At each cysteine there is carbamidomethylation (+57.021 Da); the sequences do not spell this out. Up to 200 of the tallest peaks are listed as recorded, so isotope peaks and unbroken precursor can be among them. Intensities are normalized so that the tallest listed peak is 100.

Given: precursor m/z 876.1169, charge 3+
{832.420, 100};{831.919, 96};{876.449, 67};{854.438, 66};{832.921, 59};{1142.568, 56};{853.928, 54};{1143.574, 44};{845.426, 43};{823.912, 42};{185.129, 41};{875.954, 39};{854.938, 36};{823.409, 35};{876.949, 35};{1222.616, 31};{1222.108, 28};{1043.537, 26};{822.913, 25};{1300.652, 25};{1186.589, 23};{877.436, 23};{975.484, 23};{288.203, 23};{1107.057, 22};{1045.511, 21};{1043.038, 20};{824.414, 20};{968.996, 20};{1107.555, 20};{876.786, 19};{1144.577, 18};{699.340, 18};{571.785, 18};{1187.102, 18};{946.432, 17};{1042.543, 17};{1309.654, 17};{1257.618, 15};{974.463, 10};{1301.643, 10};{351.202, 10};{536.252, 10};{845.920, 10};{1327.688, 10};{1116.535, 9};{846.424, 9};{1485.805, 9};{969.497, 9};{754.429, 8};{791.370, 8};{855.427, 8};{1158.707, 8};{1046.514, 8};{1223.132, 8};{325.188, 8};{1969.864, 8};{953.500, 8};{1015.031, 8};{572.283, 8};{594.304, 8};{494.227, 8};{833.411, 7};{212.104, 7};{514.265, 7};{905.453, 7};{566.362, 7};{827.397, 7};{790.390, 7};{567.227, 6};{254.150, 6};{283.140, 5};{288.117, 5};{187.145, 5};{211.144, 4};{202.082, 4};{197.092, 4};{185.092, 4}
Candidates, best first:
1) LAASAEFIERPDALPAFQNAYGFK (high, 99%)
Molecular formula: C122H180N30O35; Precursor mass error: +2.3 ppm; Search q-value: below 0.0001; Precursor neutral mass: 2625.329 Da
Peak labels:
351.202  y3 +GFK
514.265  y4 +Y
699.340  y6 +NA
827.397  y7 +Q
974.463  y8 +F
1045.511  y9 +A
1142.568  y10 +P
571.785  y10^2
968.996  y17^2
1042.543  y18^2 +F
1107.057  y19^2 +E
185.129  b2 +LA
1300.652  b12
1309.654  y12-NH3
325.188  b4-H2O
288.117  internal SAE
572.283  y10^2+i
969.497  y17^2+i
1043.038  y18^2+i
1043.537  y18^2+2i
1046.514  y9+i
1107.555  y19^2+i
1143.574  y10+i
1144.577  y10+2i

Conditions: The proteins had been digested by trypsin. Instrument: Q Exactive HF; fragmentation: HCD.